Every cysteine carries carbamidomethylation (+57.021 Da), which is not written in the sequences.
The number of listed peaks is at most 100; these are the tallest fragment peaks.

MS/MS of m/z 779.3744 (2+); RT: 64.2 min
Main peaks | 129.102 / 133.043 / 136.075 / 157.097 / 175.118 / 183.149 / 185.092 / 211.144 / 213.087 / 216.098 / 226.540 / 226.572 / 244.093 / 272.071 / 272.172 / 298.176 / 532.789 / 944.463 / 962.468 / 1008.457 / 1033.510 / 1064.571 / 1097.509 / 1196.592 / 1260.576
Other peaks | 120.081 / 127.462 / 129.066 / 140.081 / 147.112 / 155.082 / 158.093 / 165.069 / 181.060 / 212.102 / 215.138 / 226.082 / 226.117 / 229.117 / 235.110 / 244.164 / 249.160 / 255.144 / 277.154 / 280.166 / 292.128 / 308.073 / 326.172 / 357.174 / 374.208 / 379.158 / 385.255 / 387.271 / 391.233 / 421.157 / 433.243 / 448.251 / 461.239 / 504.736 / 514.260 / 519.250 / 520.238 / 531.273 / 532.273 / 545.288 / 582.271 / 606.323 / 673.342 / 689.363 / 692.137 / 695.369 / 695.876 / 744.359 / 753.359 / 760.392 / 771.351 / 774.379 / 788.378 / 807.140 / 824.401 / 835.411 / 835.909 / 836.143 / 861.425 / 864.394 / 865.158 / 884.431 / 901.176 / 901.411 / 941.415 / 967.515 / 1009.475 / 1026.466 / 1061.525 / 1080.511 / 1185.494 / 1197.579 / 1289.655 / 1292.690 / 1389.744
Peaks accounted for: 147.112 is y1, 391.233 is y3, 448.251 is y4, 606.323 is y6, 753.359 is y7, 824.401 is y8, 1026.466 is y9, 1097.509 is y10, 1260.576 is y11, 185.092 is b2, 298.176 is b3, 461.239 is b4, 532.273 is b5, 129.102 is y1-H2O, 277.154 is y2-NH3, 374.208 is y3-NH3, 689.363 is y7-CH4SO, 962.468 is y9-CH4SO, 1008.457 is y9-H2O, 504.736 is y9-H2O++, 1033.510 is y10-CH4SO, 280.166 is b3-H2O, 514.260 is b5-H2O, 157.097 is a2, 433.243 is a4, 216.098 is GTG internal, 120.081 is imm(F), 136.075 is imm(Y)
Peptide: SPLYAW[+15.9949]AM[+15.9949]GTGPFK
Confidence: high, 90%
Mods: oxidation on W6 and oxidation on M8; Elemental formula: C73H104N16O20S; Mass error: +0.6 ppm; Cleavages seen: 10 of 13; Protein's organism: Fervidobacterium pennivorans; Neutral mass: 1556.734 Da; Residues whose order the peaks leave open: S1-P2, G9-T10, P12-F13

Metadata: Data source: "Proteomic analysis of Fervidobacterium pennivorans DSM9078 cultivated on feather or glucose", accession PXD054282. Species sampled: Fervidobacterium pennivorans DSM 9078. Sample details: strain: DSM 9078; genome: CP003260. Proteins were digested with trypsin. Instrument | Orbitrap Exploris 480.